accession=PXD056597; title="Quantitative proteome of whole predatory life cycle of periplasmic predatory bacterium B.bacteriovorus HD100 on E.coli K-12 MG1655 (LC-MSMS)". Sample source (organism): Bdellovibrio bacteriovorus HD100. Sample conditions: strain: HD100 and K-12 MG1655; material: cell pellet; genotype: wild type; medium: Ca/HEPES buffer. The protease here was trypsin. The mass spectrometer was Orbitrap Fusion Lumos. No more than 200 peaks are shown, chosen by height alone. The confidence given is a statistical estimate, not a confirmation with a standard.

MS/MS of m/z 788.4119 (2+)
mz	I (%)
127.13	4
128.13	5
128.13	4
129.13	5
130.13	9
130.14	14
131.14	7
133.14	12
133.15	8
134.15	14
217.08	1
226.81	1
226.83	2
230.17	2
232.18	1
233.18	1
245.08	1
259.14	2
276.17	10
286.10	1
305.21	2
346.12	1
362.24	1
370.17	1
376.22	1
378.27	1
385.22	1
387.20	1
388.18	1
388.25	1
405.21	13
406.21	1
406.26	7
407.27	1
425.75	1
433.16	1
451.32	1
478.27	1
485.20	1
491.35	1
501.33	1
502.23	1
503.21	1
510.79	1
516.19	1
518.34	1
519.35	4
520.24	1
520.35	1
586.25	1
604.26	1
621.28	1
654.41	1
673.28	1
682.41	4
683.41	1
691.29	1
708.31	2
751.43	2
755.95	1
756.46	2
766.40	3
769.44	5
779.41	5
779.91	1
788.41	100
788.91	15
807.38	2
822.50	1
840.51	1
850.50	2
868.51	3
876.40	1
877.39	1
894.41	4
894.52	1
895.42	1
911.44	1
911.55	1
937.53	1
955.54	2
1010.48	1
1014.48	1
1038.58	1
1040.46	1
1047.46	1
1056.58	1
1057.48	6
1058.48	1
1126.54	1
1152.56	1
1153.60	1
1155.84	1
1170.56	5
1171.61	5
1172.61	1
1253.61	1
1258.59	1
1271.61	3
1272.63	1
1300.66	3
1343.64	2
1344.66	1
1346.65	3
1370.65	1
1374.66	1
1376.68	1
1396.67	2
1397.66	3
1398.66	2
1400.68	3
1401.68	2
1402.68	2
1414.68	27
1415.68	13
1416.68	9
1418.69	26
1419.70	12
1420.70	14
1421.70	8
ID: (+304.21)-TIYSVSTDETR 0.99
Modified residues: a TMTpro tag on the N-terminus
Calculated mass: 1574.8113 Da
Share of listed intensity explained: 66%
Backbone bonds with an ion: 9 of 10
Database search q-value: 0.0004
Protein's organism: Bdellovibrio bacteriovorus
Neutral mass: 1574.809 Da
Peak labels:
127.13  reporter
128.13  reporter
128.13  reporter
129.13  reporter
130.13  reporter
130.14  reporter
131.14  reporter
133.14  reporter
133.15  reporter
134.15  reporter
217.08  internal-TD
245.08  internal-DE
259.14  y2-NH3
276.17  y2
305.21  whole tag
346.12  internal-TDE
378.27  a1
387.20  y3-H2O
388.18  y3-NH3
405.21  y3
406.21  y3 M+1
406.26  b1
407.27  b1 M+1
433.16  internal-STDE
491.35  a2
501.33  b2-H2O
502.23  y4-H2O
503.21  y4-NH3
519.35  b2
520.24  y4
520.35  b2 M+1
604.26  y5-NH3
621.28  y5
654.41  a3
682.41  b3
683.41  b3 M+1
691.29  y6-NH3
708.31  y6
751.43  b4-H2O
769.44  b4
779.41  precursor-H2O++
779.91  precursor-H2O++ M+1
788.41  precursor++
788.91  precursor++ M+1
807.38  y7
840.51  a5
850.50  b5-H2O
868.51  b5
876.40  y8-H2O
877.39  y8-NH3
894.41  y8
895.42  y8 M+1
937.53  b6-H2O
955.54  b6
1038.58  b7-H2O
1040.46  y9-NH3
1056.58  b7
1057.48  y9
1058.48  y9 M+1
1152.56  y10-H2O
1153.60  b8-H2O
1170.56  y10
1171.61  b8
1172.61  b8 M+1
1300.66  b9